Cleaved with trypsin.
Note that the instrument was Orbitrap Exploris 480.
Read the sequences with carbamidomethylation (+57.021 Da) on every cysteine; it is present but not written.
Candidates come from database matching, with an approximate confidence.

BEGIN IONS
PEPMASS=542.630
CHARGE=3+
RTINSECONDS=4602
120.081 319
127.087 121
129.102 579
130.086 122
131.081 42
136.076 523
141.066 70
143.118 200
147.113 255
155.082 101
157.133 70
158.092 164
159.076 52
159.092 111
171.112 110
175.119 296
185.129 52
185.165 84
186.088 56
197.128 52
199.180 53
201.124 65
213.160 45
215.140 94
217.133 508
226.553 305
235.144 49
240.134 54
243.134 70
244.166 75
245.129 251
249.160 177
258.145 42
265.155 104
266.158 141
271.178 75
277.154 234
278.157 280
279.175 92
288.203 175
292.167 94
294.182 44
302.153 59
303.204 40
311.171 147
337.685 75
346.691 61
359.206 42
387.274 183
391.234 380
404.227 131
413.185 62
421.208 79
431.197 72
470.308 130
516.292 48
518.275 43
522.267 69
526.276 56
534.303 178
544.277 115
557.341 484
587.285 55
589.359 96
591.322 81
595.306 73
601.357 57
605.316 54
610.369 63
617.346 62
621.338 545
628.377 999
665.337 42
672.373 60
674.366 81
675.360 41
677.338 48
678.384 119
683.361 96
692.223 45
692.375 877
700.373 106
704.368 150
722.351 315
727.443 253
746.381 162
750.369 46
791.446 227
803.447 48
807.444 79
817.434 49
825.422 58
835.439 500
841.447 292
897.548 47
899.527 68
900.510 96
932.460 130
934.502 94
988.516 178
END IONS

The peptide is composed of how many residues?
The peptide has 14 residues.

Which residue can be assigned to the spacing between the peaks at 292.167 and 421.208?
The peaks are 129.041 apart, matching glutamate (E) with residue mass 129.043.

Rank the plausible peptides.
YKELMGLVASM[Oxidation]VLR (near certain)

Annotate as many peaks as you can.
175.119 y1
288.203 y2
387.274 y3
534.303 y4
621.338 y5
311.171 y5++
692.375 y6
346.691 y6++
791.446 y7
292.167 b2
421.208 b3
665.337 b5
722.351 b6
835.439 b7
934.502 b8
158.092 y1-NH3
271.178 y2-NH3
470.308 y4-CH4SO
516.292 y4-H2O
557.341 y5-CH4SO
279.175 y5-CH4SO++
628.377 y6-CH4SO
674.366 y6-H2O
675.360 y6-NH3
337.685 y6-H2O++
727.443 y7-CH4SO
897.548 y9-CH4SO
817.434 b7-H2O
988.516 b9-NH3
807.444 a7
240.134 internal-VAS-H2O
258.145 internal-VAS
302.153 internal-LMG
431.197 internal-ELMG
136.076 immonium Y